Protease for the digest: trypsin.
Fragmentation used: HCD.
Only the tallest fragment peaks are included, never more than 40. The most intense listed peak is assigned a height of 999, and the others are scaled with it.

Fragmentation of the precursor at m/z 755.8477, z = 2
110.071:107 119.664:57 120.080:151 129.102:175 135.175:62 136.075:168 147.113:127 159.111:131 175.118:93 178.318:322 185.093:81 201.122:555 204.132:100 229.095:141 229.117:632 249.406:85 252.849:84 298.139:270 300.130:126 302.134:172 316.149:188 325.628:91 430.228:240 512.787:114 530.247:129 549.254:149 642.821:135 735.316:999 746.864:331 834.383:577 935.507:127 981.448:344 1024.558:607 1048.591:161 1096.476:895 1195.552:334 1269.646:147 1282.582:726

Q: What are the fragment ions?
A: 120.080 Imm-F, 129.102 y1-H2O, 147.113 y1, 201.122 a2, 229.117 b2, 298.139 b3-H2O, 302.134 internal-SVD, 316.149 b3, 530.247 b5, 549.254 y5, 735.316 y7, 834.383 y8, 981.448 y9, 1096.476 y10, 1195.552 y11, 1282.582 y12

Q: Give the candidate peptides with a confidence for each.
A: VESVDFVGESDAEK 0.99

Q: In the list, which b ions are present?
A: b2, b3 and b5.

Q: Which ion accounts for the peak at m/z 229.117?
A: The ion b2 accounts for m/z 229.117: the first 2 residues (VE), charge 1+.

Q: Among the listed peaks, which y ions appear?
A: y1, y5, y7, y8, y9, y10, y11 and y12.

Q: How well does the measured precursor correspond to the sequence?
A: Referenced to the computed m/z of 755.8490, the error is -1.7 ppm.